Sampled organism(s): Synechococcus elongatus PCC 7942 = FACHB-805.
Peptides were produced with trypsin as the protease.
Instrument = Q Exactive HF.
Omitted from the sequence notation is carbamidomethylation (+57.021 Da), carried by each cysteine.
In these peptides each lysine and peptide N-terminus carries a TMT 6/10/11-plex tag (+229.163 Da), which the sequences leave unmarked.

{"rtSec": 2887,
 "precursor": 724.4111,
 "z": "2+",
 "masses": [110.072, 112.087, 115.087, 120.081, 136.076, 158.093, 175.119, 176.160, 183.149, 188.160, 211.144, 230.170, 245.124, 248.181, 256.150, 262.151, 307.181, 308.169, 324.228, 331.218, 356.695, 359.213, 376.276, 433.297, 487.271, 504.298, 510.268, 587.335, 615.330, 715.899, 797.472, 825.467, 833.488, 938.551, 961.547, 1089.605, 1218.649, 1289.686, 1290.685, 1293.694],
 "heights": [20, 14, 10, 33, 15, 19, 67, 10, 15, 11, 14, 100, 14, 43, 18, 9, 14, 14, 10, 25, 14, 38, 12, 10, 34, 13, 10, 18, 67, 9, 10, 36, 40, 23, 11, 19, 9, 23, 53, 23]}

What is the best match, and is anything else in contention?
EQQPLLFTSR [very high]

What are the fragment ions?
230.17: cleaved tag
615.33: b3
175.12: y1
833.49: y7
359.21: b1
825.47: b5
487.27: b2
120.08: imm(F)
331.22: a1
938.55: b6
1089.61: y9
158.09: y1-NH3
587.34: a3
183.15: internal PL-CO
211.14: internal PL
112.09: imm(R-NH3)
245.12: y2-NH3
961.55: y8
797.47: a5
510.27: y4
324.23: internal PLL
262.15: y2
715.90: prec-NH3^2

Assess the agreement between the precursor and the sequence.
Calculation gives m/z 724.4090, hence an error of +3.0 ppm.

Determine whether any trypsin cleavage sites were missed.
None.